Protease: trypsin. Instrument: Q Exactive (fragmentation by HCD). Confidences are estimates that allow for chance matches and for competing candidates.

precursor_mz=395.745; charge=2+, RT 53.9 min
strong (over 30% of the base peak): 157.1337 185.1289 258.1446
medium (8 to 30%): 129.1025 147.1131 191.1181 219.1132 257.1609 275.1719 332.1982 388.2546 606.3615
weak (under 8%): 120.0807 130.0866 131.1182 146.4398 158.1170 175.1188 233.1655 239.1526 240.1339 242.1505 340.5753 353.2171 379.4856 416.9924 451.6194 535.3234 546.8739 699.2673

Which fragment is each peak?
157.13: a2 | 185.13: b2 | 258.14: y2-NH3 | 219.11: int. AF | 129.10: y1-H2O | 606.36: y5 | 388.25: y3 | 147.11: y1 | 257.16: y2-H2O | 332.20: int. LAF | 191.12: int. AF-CO | 275.17: y2 | 120.08: imm F | 242.15: int. LQ | 535.32: y4 | 130.09: y1-NH3

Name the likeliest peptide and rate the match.
#1 ALAFLQK (0.98)